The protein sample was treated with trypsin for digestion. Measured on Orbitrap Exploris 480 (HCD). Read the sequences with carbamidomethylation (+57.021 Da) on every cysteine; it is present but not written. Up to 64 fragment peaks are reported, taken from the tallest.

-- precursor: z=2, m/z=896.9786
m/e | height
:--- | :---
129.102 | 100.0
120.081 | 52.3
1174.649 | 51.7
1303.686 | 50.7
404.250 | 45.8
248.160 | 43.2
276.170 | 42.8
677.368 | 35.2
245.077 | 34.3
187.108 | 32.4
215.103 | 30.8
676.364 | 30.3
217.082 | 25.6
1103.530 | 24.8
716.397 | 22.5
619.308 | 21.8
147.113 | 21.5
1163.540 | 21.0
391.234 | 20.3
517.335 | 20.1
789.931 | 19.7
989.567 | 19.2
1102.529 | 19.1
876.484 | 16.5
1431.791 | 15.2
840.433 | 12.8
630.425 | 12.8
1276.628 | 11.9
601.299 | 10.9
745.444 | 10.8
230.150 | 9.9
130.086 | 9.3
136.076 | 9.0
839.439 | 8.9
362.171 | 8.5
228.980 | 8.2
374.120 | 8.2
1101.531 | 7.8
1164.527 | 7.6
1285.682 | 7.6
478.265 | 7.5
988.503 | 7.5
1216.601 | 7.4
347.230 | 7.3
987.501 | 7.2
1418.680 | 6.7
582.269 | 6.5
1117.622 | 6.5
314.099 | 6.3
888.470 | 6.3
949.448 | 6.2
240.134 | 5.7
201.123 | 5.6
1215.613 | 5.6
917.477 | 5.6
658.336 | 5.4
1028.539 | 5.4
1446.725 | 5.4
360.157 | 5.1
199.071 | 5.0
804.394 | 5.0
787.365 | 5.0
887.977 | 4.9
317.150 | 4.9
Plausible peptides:
* DVFKEGQLMDIIGVTK (near certain)
Mass error: -0.8 ppm; Bonds covered: 14 of 15; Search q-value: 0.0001; Order not fixed by the main ion series: D1-V2
Assignments:
120.081,imm F
129.102,y_1-H2O
130.086,y_1-NH3
147.113,y_1
187.108,a_2
201.123,internal-VT
215.103,b_2
230.150,y_2-H2O
248.160,y_2
276.170,internal-FK
347.230,y_3
360.157,internal-LMD
362.171,b_3
404.250,y_4
517.335,y_5
582.269,b_10++
601.299,b_5-H2O
619.308,b_5
630.425,y_6
716.397,y_13++
745.444,y_7
787.365,b_7-NH3
789.931,y_14++
804.394,b_7
876.484,y_8
887.977,prec-H2O++
888.470,prec-NH3++
917.477,b_8
989.567,y_9
1117.622,y_10
1163.540,b_10
1174.649,y_11
1276.628,b_11
1285.682,y_12-H2O
1303.686,y_12
1431.791,y_13
1446.725,b_13
Looks chimeric with: DEEDSIDFYPTSPFK (2+, m/z 895.39): b_2 245.077, b_3 374.120, y_3 391.234, y_4 478.265, y_6 676.364, y_9 1101.531